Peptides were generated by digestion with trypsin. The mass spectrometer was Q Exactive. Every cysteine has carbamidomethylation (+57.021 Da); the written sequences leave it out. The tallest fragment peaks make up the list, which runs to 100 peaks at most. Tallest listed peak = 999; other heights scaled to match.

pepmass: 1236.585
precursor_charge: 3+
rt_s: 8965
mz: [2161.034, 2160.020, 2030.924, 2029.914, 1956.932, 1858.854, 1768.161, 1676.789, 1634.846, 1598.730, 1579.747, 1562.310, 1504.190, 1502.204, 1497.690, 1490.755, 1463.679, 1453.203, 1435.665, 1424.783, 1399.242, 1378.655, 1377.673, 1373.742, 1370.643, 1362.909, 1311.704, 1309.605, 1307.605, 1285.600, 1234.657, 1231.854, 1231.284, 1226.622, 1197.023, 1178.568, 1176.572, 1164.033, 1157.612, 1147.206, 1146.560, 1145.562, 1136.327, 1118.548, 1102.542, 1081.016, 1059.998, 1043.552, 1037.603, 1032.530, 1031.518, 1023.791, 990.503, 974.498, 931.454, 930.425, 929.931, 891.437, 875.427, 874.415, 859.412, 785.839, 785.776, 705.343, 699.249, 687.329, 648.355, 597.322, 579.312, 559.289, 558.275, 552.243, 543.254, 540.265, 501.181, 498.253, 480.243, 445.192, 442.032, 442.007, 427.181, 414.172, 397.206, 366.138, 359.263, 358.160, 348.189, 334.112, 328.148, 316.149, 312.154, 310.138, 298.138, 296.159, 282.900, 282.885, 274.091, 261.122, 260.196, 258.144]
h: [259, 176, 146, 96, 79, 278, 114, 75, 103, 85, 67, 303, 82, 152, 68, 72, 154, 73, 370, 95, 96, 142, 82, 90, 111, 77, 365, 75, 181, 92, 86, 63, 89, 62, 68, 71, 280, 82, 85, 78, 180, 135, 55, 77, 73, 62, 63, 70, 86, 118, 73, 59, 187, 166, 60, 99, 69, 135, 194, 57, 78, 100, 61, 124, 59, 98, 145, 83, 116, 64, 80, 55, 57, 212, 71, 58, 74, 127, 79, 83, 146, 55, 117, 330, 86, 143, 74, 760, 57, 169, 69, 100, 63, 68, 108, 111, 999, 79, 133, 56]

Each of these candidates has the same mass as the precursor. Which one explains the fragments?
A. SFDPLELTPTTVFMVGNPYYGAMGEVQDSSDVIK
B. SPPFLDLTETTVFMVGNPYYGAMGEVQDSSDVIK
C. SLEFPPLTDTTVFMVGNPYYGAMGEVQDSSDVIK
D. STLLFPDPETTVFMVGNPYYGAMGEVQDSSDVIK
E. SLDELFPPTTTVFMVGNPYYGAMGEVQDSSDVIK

Candidate E. Count of matched b and y ions: 14 for A, 14 for B, 14 for C, 14 for D and 18 for E.

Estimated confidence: 0.99
Ion assignments: 260.196 is y2, 296.159 is internal PPT, 298.138 is b3-H2O, 316.149 is b3, 348.189 is internal TVF, 358.160 is internal LDE, 359.263 is y3, 397.206 is internal PPTT, 427.181 is b4-H2O, 445.192 is b4, 498.253 is internal PPTTT, 540.265 is b5-H2O, 552.243 is internal PYYGA, 558.275 is b5, 597.322 is internal PPTTTV, 648.355 is y6, 687.329 is b6-H2O, 705.343 is b6, 874.415 is y8-NH3, 891.437 is y8, 929.931 is y17(2+), 930.425 is y17(2+) M+1, 990.503 is y9, 1176.572 is y11, 1307.605 is y12, 1378.655 is y13, 1435.665 is y14, 1502.204 is y28(2+), 1598.730 is y15, 1858.854 is y17, 2029.914 is y19, 2030.924 is y19 M+1